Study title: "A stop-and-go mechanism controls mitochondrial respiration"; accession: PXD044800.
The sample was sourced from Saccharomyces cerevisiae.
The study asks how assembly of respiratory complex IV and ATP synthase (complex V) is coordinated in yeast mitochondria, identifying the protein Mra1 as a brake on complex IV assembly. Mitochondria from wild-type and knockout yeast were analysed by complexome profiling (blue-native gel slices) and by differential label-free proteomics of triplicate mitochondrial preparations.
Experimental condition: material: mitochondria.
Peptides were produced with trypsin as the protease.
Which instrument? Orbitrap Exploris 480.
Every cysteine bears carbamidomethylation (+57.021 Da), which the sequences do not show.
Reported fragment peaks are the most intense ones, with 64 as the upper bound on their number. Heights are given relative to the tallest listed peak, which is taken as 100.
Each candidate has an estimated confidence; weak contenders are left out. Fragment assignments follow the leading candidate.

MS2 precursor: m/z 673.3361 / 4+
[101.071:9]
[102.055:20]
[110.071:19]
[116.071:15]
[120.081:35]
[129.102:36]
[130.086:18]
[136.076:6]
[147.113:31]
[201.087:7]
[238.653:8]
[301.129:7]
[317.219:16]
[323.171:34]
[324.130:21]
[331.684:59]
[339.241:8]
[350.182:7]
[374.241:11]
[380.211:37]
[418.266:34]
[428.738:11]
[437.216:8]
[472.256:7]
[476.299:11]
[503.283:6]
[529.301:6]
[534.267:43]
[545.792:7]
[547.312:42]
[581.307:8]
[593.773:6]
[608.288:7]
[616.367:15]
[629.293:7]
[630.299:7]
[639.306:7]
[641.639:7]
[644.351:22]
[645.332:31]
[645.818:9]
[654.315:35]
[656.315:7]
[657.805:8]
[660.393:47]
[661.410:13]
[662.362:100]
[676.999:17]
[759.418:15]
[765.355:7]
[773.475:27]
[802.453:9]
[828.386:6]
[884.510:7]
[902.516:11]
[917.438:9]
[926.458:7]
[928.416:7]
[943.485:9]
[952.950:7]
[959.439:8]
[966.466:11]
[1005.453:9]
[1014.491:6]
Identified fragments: y1 = 147.113, y3 = 317.219, y4 = 418.266, y5 = 547.312, y6 = 660.393, y7 = 773.475, y8 = 902.516, y18++ = 966.466, b3 = 339.241, b4 = 476.299, b4++ = 238.653, b6 = 662.362, b6++ = 331.684, b7 = 759.418, b7++ = 380.211, b8++ = 428.738, b9 = 943.485, b9++ = 472.256, b10++ = 545.792, b11++ = 581.307, b12++ = 657.805, b14++ = 765.355, b18++ = 959.439, y1-H2O = 129.102, y1-NH3 = 130.086, y5-H2O = 529.301, y8-H2O = 884.510, b6-H2O = 644.351, b6-NH3 = 645.332, b6-NH3++ = 323.171, b9-NH3 = 926.458, int. AE = 201.087, int. HAD = 324.130, int. IHAD = 437.216, int. PIHAD = 534.267, Q immonium = 101.071, E immonium = 102.055, H immonium = 110.071, F immonium = 120.081
Proposed peptide: KPIHADPPSFAEQSTSAEILETGIK plus an aluminium ion in place of three protons (+23.958 Da), site not determined
Reliability: fairly high, 90%
From protein: ATP synthase subunit beta, mitochondrial (ATP2, P00830)